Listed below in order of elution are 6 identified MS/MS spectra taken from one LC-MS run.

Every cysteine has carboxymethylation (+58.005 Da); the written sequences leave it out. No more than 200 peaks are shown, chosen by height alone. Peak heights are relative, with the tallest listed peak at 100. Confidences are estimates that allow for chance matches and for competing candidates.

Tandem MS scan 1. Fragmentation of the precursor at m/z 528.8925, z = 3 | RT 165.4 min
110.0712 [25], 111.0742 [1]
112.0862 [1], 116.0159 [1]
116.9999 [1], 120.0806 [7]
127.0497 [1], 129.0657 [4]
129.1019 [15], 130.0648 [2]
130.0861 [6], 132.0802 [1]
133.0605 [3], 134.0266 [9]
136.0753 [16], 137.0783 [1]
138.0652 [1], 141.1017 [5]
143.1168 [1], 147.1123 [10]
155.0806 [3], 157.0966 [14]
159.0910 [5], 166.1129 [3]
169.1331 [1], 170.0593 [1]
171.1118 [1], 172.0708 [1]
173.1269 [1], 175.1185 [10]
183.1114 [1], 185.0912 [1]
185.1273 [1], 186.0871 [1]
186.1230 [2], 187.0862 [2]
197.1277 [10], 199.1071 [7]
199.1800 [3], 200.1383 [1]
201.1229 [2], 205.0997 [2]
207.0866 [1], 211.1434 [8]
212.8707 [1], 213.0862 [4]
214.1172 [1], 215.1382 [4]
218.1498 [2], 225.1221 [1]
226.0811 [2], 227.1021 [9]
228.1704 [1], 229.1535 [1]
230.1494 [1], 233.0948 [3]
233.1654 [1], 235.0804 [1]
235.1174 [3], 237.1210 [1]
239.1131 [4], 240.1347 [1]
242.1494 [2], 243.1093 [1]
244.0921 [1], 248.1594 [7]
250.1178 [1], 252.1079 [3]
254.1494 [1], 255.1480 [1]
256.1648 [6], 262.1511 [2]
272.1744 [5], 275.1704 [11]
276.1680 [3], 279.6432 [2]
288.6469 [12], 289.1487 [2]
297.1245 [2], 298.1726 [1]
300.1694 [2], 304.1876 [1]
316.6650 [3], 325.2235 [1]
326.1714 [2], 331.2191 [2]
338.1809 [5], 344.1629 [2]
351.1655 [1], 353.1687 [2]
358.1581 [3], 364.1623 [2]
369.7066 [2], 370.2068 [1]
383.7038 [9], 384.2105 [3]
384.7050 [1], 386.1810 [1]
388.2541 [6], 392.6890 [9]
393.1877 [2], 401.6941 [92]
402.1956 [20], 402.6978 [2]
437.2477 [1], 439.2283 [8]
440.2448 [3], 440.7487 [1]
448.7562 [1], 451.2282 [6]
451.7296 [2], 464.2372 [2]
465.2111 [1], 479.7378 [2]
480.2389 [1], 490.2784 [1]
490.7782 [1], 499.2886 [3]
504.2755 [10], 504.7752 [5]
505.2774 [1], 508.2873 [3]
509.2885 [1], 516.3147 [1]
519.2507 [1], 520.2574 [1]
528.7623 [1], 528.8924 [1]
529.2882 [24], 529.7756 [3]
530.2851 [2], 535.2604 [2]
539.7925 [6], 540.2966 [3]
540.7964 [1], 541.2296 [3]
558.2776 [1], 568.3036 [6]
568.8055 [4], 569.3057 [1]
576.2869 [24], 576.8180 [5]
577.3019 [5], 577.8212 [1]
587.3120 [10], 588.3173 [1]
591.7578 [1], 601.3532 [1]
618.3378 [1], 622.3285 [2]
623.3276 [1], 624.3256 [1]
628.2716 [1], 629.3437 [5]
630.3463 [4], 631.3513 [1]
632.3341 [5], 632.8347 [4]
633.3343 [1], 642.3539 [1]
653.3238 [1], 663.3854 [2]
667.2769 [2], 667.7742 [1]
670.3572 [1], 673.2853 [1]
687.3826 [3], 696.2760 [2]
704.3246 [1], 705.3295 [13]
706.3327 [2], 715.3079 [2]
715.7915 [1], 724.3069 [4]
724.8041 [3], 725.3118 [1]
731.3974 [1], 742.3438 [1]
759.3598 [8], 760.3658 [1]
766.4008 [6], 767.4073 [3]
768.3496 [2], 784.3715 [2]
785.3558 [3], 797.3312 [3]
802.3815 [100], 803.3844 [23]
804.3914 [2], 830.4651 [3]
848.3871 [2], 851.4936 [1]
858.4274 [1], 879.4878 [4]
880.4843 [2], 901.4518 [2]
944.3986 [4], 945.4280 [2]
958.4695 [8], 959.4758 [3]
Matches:
- HNYYVCDWDRR - very likely
Mods: only the fixed ones
Error: -1.2 ppm
Bond coverage: 5 of 10
Protein match: Myeloid-associated differentiation marker (MYADM, F6ZUF5)
Organism: Callithrix jacchus
Peak assignments: y1 = 175.1185, y2 = 331.2191, y2^2 = 166.1129, y4^2 = 316.6650, y9^2 = 667.2769, y10^2 = 724.3069, b2 = 252.1079, y10-NH3^2 = 715.7915, b2-NH3 = 235.0804, prec^3 = 528.8924, immonium H = 110.0712, immonium R-NH3 = 112.0862, immonium Y = 136.0753, immonium W = 159.0910, immonium H M+1 = 111.0742, immonium Y M+1 = 137.0783, y9^2 M+1 = 667.7742, y10^2 M+1 = 724.8041, y10^2 M+2 = 725.3118

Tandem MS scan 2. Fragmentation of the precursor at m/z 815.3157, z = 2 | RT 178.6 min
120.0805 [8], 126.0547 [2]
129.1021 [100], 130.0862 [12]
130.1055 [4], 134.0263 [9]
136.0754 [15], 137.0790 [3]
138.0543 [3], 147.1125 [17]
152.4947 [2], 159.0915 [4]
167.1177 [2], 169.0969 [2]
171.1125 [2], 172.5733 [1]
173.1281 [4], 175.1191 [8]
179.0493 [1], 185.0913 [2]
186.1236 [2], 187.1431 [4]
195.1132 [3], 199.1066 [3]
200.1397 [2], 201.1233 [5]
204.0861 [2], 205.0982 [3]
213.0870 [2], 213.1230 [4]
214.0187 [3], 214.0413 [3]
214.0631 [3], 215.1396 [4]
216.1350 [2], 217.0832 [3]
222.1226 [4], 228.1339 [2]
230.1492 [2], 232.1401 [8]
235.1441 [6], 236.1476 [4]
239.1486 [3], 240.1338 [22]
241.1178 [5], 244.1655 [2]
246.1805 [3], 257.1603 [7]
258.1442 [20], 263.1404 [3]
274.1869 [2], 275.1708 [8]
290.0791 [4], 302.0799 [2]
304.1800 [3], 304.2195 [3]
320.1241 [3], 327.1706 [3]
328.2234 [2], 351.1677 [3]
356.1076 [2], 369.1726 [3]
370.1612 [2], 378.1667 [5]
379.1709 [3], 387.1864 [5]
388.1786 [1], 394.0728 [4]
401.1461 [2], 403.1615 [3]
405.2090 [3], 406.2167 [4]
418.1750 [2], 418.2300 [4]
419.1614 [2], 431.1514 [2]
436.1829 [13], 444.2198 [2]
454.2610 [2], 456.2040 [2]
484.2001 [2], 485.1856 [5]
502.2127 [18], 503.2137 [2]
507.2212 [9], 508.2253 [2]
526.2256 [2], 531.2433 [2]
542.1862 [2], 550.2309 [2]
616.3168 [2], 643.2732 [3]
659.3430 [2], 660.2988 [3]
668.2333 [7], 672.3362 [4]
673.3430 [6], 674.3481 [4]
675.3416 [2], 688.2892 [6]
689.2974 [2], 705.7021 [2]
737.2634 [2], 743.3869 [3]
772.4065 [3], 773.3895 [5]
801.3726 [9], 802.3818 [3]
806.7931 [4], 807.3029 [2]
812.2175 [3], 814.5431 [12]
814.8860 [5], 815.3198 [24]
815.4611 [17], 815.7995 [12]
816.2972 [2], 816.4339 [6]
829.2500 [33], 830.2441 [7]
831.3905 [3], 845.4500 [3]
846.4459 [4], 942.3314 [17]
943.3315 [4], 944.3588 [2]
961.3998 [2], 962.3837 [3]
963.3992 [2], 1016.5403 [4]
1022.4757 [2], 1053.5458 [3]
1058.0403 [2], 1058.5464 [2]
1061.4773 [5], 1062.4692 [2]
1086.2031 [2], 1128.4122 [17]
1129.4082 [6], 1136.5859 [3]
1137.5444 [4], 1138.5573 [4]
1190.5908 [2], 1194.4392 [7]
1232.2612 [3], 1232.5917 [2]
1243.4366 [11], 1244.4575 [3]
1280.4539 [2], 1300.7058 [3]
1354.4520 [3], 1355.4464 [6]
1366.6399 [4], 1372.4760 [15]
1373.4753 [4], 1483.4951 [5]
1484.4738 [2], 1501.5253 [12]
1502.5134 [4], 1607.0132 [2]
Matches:
- KEEDWICCACQK - near certain
Mods: only the fixed ones
Error: +0.7 ppm
Bond coverage: 11 of 11
Peak assignments: y1 = 147.1125, y2 = 275.1708, y3 = 436.1829, y4 = 507.2212, y5 = 668.2333, y6 = 829.2500, y7 = 942.3314, y8 = 1128.4122, y9 = 1243.4366, y10 = 1372.4760, y11 = 1501.5253, b2 = 258.1442, b3 = 387.1864, b4 = 502.2127, b5 = 688.2892, b6 = 801.3726, b7 = 962.3837, b9 = 1194.4392, b10 = 1355.4464, b11 = 1483.4951, y1-H2O = 129.1021, y1-NH3 = 130.0862, y2-H2O = 257.1603, y3-H2O = 418.1750, y3-NH3 = 419.1614, y6-NH3 = 812.2175, y10-H2O = 1354.4520, b2-H2O = 240.1338, b2-NH3 = 241.1178, b3-H2O = 369.1726, b3-NH3 = 370.1612, b4-H2O = 484.2001, b4-NH3 = 485.1856, a2 = 230.1492, a5 = 660.2988, prec-NH3^2 = 806.7931, int(CQ) = 290.0791, int(CCA) = 394.0728, int(EDW) = 431.1514, immonium W = 159.0915, y1-H2O M+1 = 130.1055, b4 M+1 = 503.2137, y4 M+1 = 508.2253, b5 M+1 = 689.2974, b6 M+1 = 802.3818, y7 M+1 = 943.3315, y8 M+1 = 1129.4082, y10 M+1 = 1373.4753

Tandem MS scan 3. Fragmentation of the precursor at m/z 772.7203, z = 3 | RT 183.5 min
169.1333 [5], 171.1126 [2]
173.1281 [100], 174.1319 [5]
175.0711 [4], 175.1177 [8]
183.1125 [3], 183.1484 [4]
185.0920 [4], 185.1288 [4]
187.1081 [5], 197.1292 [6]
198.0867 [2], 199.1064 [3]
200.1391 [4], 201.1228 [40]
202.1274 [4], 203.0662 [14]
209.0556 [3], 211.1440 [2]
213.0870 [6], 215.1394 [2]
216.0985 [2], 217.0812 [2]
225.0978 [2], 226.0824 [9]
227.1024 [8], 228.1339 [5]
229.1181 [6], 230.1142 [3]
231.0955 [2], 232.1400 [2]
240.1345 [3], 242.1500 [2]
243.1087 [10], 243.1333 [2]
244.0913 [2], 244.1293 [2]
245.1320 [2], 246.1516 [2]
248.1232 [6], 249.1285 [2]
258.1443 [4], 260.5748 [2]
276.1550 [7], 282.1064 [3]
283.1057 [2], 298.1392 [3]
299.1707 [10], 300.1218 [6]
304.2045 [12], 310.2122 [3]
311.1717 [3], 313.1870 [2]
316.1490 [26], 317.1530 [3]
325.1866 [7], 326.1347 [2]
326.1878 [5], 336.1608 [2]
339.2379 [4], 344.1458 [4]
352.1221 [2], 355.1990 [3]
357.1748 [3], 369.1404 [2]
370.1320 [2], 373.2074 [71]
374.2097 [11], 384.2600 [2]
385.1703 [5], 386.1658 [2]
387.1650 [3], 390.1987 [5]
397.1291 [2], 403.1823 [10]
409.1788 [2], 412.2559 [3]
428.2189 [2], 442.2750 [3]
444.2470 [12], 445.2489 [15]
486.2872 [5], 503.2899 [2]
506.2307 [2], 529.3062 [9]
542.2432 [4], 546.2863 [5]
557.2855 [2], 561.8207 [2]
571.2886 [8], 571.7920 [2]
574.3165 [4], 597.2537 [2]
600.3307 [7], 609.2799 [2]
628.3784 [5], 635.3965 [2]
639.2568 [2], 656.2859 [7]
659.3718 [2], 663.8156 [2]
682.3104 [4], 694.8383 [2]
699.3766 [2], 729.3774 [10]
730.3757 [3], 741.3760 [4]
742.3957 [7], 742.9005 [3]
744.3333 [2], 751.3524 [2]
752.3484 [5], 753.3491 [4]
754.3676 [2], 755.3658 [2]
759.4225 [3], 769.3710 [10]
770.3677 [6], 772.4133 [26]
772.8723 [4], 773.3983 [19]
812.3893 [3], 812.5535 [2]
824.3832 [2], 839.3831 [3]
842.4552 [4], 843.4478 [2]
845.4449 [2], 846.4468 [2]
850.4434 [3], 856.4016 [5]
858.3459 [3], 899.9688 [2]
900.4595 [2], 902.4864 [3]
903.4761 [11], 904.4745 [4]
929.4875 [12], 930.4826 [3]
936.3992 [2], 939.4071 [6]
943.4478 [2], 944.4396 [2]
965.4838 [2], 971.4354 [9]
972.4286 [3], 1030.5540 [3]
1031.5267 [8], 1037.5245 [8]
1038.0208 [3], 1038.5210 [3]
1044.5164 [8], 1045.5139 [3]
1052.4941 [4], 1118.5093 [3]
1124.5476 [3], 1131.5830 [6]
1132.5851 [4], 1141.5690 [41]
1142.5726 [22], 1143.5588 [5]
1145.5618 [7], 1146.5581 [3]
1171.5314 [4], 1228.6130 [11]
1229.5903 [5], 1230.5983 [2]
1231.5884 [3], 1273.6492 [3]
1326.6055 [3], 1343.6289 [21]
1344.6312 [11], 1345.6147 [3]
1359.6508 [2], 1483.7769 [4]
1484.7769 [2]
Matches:
- NQGSMVSEPIKNQGSMVSGPIR - very likely
Mods: none
Error: +1.2 ppm
Bond coverage: 15 of 21
Protein match: Microtubule associated protein 6 (MAP6, F6UHV8)
Organism: Callithrix jacchus
Peak assignments: y1 = 175.1177, y4 = 442.2750, y5 = 529.3062, y6 = 628.3784, y7 = 759.4225, y8 = 846.4468, y9 = 903.4761, y10 = 1031.5267, y11 = 1145.5618, y12 = 1273.6492, y14 = 1483.7769, y14^2 = 742.3957, y16^2 = 850.4434, y17^2 = 899.9688, y18^2 = 965.4838, y20^2 = 1037.5245, b2 = 243.1087, b4 = 387.1650, b2-H2O = 225.0978, b2-NH3 = 226.0824, b3-NH3 = 283.1057, b4-NH3 = 370.1320, y14^2 M+1 = 742.9005, y9 M+1 = 904.4745, y20^2 M+1 = 1038.0208, y20^2 M+2 = 1038.5210, y11 M+1 = 1146.5581, y14 M+1 = 1484.7769

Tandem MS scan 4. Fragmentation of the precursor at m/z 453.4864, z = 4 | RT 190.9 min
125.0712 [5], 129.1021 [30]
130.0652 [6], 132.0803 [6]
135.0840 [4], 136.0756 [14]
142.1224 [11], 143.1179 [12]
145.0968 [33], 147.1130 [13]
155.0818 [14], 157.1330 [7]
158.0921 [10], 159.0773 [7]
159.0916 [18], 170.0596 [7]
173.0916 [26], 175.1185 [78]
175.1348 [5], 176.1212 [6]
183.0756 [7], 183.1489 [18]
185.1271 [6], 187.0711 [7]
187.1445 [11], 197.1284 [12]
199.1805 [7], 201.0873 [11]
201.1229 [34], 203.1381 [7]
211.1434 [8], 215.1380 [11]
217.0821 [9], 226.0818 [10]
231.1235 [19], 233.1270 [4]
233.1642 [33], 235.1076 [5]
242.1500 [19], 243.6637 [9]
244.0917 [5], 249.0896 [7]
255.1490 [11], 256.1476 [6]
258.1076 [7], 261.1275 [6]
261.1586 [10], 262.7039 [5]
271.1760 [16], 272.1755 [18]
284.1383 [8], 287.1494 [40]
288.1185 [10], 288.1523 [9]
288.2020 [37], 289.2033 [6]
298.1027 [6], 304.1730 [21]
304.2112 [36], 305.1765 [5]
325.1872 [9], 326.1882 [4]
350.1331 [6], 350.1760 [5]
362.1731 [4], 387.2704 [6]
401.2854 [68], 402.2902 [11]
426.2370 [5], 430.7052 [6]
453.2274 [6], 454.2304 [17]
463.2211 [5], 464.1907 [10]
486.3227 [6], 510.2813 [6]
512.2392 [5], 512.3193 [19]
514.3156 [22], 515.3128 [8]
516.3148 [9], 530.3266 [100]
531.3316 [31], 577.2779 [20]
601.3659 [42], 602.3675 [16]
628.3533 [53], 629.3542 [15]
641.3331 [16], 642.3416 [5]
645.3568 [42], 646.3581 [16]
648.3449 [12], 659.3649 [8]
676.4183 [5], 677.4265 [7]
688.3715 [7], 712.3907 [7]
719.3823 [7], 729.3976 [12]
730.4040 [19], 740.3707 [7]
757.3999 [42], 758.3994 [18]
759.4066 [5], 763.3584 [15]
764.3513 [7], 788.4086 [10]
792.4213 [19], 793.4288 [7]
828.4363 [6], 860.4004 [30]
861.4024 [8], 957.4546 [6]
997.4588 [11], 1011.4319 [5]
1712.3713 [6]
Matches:
- ITASEALKHPWICQR - near certain
Mods: only the fixed ones
Error: -1.7 ppm
Bond coverage: 7 of 14
Peak assignments: y1 = 175.1185, y3 = 464.1907, y4 = 577.2779, y5 = 763.3584, y6 = 860.4004, y6^2 = 430.7052, y7 = 997.4588, b2 = 215.1380, y1-NH3 = 158.0921, b2-H2O = 197.1284, a2 = 187.1445, immonium W = 159.0916, y1 M+1 = 176.1212, y6 M+1 = 861.4024
Another precursor seems to contribute: FRPLNEAEILR (3+), giving y2 = 288.2020, b2 = 304.1730, y3 = 401.2854, b4 = 514.3156, y4 = 530.3266, y5 = 601.3659, b5 = 628.3533, y6 = 730.4040, b6 = 757.3999, b7 = 828.4363

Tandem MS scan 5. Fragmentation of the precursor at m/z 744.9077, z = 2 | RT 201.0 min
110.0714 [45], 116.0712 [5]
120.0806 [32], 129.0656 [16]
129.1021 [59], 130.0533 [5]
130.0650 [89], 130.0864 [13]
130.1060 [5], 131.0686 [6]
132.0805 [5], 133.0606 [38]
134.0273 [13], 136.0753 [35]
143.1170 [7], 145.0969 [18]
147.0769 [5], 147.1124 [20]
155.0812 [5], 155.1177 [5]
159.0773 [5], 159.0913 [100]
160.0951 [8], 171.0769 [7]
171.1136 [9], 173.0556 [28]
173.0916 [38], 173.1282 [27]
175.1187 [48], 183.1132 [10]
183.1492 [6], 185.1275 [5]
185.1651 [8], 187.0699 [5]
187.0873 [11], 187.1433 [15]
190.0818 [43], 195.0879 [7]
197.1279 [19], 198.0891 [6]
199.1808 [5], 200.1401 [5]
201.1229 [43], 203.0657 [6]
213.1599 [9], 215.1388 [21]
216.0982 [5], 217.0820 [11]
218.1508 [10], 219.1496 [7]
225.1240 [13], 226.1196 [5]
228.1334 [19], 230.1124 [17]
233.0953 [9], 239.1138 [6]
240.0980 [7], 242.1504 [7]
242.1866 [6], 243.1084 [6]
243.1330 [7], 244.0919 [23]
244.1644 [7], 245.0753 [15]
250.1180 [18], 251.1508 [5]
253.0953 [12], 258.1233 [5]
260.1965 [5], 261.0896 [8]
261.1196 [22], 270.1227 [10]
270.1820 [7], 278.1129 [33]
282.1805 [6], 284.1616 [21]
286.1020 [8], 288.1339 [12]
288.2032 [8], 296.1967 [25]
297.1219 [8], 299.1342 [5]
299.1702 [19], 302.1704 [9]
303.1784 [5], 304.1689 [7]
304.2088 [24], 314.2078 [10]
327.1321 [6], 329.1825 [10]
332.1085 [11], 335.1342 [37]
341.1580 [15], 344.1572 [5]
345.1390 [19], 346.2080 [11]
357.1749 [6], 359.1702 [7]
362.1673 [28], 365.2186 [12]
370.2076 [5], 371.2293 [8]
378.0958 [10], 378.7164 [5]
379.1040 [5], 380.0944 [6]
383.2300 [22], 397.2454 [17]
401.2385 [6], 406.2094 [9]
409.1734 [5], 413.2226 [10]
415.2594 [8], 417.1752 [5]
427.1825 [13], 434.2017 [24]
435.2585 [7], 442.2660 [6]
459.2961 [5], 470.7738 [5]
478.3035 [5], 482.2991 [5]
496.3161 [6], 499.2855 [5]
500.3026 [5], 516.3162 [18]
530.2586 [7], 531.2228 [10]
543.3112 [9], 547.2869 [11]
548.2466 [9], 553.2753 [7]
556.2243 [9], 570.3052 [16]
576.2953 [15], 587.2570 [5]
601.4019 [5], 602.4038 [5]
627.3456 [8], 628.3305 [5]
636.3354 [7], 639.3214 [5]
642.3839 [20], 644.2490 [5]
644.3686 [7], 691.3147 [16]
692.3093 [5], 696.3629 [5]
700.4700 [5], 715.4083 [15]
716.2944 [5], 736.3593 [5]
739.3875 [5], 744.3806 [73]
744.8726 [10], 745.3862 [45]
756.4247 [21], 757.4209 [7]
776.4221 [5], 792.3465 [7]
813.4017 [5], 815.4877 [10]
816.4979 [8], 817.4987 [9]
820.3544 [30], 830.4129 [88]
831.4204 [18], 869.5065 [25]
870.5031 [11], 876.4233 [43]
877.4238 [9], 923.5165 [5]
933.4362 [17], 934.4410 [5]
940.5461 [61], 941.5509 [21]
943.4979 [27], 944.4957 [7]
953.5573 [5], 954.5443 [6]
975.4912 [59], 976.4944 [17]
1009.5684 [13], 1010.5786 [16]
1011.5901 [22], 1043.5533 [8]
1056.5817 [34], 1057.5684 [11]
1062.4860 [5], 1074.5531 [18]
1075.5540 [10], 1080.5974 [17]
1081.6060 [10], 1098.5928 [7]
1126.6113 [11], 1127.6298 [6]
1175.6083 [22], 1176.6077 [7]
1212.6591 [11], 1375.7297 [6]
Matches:
- ISITVVCAQGLQAK - near certain
Mods: only the fixed ones
Error: -0.6 ppm
Bond coverage: 13 of 13
Peak assignments: y1 = 147.1124, y2 = 218.1508, y3 = 346.2080, y4 = 459.2961, y5 = 516.3162, y6 = 644.3686, y7 = 715.4083, y8 = 876.4233, y9 = 975.4912, y10 = 1074.5531, y11 = 1175.6083, y13 = 1375.7297, b2 = 201.1229, b3 = 314.2078, y1-H2O = 129.1021, y1-NH3 = 130.0864, y2-H2O = 200.1401, y3-NH3 = 329.1825, y4-NH3 = 442.2660, y5-NH3 = 499.2855, y6-NH3 = 627.3456, y12-NH3^2 = 636.3354, b2-H2O = 183.1132, b3-H2O = 296.1967, b4-H2O = 397.2454, b5-H2O = 496.3161, a2 = 173.1282, y8 M+1 = 877.4238, y9 M+1 = 976.4944, y10 M+1 = 1075.5540, y11 M+1 = 1176.6077

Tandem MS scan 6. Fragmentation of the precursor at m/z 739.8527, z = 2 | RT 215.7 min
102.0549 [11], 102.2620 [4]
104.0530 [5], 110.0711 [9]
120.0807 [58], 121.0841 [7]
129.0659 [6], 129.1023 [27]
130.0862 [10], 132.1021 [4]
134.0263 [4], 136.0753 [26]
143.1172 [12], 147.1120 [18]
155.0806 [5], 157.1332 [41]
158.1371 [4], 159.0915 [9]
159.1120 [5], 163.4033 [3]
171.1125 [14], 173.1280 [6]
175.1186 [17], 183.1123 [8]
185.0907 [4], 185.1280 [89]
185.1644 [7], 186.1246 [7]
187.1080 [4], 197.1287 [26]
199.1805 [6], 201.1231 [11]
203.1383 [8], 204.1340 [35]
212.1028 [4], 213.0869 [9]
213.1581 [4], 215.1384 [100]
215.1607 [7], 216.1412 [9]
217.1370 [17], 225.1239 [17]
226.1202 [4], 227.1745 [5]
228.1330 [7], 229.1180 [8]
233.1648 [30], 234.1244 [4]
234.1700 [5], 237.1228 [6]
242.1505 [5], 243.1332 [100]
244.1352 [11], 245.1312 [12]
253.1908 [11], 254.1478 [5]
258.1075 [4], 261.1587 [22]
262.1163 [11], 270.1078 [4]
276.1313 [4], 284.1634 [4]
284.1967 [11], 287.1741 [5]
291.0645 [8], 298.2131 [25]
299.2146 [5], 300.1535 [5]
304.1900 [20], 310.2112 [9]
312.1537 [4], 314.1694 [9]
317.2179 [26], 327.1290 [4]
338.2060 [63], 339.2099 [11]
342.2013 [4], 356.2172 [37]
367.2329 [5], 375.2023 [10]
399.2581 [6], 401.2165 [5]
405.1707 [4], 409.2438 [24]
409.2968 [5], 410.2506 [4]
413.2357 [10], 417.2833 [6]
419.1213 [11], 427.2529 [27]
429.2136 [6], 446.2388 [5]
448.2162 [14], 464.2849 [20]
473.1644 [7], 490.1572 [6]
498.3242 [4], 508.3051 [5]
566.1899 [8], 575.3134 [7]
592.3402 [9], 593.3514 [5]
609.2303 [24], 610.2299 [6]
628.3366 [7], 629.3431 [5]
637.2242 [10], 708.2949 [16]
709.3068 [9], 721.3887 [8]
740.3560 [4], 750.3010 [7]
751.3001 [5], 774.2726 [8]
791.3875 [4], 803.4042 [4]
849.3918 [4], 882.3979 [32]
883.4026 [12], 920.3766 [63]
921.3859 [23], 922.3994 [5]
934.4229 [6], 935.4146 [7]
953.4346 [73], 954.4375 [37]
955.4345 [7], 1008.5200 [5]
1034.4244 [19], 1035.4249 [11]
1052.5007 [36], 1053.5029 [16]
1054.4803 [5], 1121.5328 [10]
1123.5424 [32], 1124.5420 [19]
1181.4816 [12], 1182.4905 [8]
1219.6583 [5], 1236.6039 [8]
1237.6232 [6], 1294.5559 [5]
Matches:
- LALFNPDVCWDK - near certain
Mods: only the fixed ones
Error: -0.2 ppm
Bond coverage: 8 of 11
Peak assignments: y1 = 147.1120, y3 = 448.2162, y4 = 609.2303, y5 = 708.2949, y7 = 920.3766, y8 = 1034.4244, y9 = 1181.4816, y10 = 1294.5559, b2 = 185.1280, b3 = 298.2131, y1-H2O = 129.1023, y1-NH3 = 130.0862, a2 = 157.1332, int(PDV) = 312.1537, int(NPD) = 327.1290, int(LFN) = 375.2023, int(ALFN) = 446.2388, int(PDVC) = 473.1644, int(PDVCWD) = 774.2726, immonium F = 120.0807, immonium W = 159.0915, immonium F M+1 = 121.0841, a2 M+1 = 158.1371, b3 M+1 = 299.2146, y4 M+1 = 610.2299, y7 M+1 = 921.3859, y8 M+1 = 1035.4249, y9 M+1 = 1182.4905

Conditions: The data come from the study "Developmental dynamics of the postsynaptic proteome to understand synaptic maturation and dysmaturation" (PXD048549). Organisms in this study: Callithrix jacchus and Mus musculus. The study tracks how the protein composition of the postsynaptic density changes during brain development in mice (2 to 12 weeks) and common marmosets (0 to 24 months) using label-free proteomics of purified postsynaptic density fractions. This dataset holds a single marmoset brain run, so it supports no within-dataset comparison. Sample details: health: normal; time: adult; extract: postsynaptic density fraction. enzyme=trypsin. Data were collected with HCD fragmentation on Q Exactive HF-X.